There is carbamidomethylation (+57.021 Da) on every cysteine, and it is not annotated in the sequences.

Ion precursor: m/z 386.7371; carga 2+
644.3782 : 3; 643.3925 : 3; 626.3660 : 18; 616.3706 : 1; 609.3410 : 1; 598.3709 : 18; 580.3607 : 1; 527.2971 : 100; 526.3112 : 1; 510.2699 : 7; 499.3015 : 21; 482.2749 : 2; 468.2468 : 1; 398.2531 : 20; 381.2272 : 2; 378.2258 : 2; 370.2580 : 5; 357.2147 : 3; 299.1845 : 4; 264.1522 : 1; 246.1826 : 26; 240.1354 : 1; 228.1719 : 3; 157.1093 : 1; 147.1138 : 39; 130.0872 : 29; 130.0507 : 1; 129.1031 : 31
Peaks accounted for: y1 (147.1138); y2 (246.1826); y6 (616.3706); b3 (299.1845); b4 (398.2531); b5 (527.2971); b5^2 (264.1522); b6 (626.3660); y1-H2O (129.1031); y1-NH3 (130.0872); y2-H2O (228.1719); y3-H2O (357.2147); b4-NH3 (381.2272); b5-NH3 (510.2699); b6-NH3 (609.3410); a4 (370.2580); a5 (499.3015); a6 (598.3709); precursor-NH3^2 (378.2258)
Call: RAAVEVK
ID confidence: very high
Modifications: none
Elemental formula: C33H61N11O10
Intensity explained: 96%
Bond coverage: 5 of 6
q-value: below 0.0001
From protein: Ankyrin repeat domain-containing protein 17 isoform X1 (LOC113496677, A0A7E5VUF2)
Position in protein: 1518-1524
Species: Trichoplusia ni
Observed mass: 771.460 Da
Order taken from the database: none

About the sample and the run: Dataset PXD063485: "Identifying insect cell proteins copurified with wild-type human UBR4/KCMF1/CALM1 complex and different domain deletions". Source species: Trichoplusia ni. Proteolytic enzyme: trypsin. Acquired on Orbitrap Exploris 480 with HCD.